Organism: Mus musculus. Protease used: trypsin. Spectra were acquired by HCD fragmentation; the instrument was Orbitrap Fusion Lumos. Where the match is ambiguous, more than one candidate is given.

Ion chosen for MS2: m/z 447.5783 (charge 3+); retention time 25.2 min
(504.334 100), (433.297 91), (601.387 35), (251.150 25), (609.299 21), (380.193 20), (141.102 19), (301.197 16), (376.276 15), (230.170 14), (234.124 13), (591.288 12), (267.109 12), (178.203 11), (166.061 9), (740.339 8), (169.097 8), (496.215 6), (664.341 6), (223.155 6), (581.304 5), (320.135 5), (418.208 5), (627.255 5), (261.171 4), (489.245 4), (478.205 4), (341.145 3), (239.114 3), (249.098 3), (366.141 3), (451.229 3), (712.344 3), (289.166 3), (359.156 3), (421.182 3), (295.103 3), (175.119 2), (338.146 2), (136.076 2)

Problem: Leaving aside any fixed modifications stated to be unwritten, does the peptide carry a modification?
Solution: Yes, this peptide carries a TMT 6/10/11-plex tag on K11.

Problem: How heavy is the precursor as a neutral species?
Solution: 1339.713 Da. Working: subtract the proton mass 1.00728 from the m/z, then multiply by 3.

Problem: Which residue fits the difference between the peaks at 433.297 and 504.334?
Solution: The separation is 71.037, consistent with alanine (A) at residue mass 71.037.

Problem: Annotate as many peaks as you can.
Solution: 376.276 is y1, 433.297 is y2, 504.334 is y3, 601.387 is y4, 301.197 is y4^2, 251.150 is b2, 380.193 is b3, 451.229 is b4, 609.299 is b6, 740.339 is b7, 591.288 is b6-H2O, 223.155 is a2, 581.304 is a6, 712.344 is a7, 141.102 is PA-CO internal, 169.097 is PA internal, 239.114 is HE-CO internal, 249.098 is HE-H2O internal, 267.109 is HE internal, 320.135 is HEA-H2O internal, 338.146 is HEA internal, 359.156 is EATG internal, 230.170 is intact tag

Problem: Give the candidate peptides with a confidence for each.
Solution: IHEATGMPAGK[TMT6plex]
P(correct): 0.99

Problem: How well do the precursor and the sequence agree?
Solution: Referenced to the computed m/z of 447.5780, the error is +0.7 ppm.

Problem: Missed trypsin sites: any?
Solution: None present.

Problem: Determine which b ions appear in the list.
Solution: b2, b3, b4, b6 and b7.

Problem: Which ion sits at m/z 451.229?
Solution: m/z 451.229, ion b4, the first 4 residues (IHEA), charge 1+.